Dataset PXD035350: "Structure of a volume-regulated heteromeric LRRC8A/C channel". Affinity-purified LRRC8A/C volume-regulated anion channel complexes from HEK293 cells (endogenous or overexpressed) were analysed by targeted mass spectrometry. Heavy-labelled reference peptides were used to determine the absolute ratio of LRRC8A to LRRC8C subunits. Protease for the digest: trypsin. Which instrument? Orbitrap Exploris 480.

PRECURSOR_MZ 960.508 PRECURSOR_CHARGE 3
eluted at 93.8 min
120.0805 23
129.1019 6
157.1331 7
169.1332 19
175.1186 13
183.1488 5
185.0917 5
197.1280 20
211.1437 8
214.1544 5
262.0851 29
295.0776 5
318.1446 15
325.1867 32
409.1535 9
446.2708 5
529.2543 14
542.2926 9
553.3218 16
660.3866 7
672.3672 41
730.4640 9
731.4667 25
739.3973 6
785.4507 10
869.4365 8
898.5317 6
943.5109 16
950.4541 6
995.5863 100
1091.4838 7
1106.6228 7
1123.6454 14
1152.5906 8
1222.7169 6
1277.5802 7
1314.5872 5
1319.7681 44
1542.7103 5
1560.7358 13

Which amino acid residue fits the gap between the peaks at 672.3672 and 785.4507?
The match is leucine or isoleucine (L/I): gap 113.0835, residue mass 113.0841.

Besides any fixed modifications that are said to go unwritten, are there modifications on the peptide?
Yes, carbamidomethylation on C2.

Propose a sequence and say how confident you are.
- TC(+57.02)FPSTQKPTEPSVPVQPLLPESLAR (99%)

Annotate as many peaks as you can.
Imm-F at 120.0805, internal VP-CO at 169.1332, y1 at 175.1186, internal PL-CO at 183.1488, internal PS at 185.0917, internal VP at 197.1280, internal PL at 211.1437, b2 at 262.0851, internal PVQ at 325.1867, b3 at 409.1535, y4 at 446.2708, internal PSTQK at 542.2926, y10-H2O++ at 553.3218, y12++ at 660.3866, y6 at 672.3672, y7 at 785.4507, y8 at 898.5317, y9 at 995.5863, y10-NH3 at 1106.6228, y10 at 1123.6454, y11 at 1222.7169, b11 at 1277.5802, y12 at 1319.7681, b14-H2O at 1542.7103, b14 at 1560.7358